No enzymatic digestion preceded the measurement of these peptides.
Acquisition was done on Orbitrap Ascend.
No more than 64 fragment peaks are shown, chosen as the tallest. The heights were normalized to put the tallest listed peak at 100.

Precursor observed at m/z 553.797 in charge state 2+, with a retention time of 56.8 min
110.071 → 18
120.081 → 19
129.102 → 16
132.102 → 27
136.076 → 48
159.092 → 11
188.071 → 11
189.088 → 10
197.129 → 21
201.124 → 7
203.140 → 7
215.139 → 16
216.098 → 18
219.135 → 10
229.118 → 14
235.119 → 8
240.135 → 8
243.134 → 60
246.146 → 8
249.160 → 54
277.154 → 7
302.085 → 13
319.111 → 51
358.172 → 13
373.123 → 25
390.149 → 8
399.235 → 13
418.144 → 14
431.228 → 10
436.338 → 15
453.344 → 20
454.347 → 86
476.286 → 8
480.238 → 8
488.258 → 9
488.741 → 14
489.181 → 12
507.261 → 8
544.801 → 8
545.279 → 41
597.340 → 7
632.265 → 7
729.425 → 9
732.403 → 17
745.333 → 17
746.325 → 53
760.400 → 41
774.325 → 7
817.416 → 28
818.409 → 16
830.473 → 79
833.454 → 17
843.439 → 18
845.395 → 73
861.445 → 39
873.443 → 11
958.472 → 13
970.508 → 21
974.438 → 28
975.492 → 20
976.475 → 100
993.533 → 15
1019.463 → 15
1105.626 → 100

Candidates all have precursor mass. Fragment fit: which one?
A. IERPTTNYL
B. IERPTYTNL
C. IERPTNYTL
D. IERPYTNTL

Answer: B
b and y ions matched to peaks: 5 for A, 9 for B, 5 for C and 5 for D.

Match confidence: confident
Assignments:
132.10  y1
246.15  y2
243.13  b2
399.24  b3
597.34  b5
760.40  b6
861.45  b7
431.23  b7^2
975.49  b8
229.12  y2-NH3
976.48  y8-NH3
488.74  y8-NH3^2
240.14  b4-NH3^2
843.44  b7-H2O
958.47  b8-NH3
215.14  a2
732.40  a6
833.45  a7
545.28  prec-NH3^2
136.08  imm. Y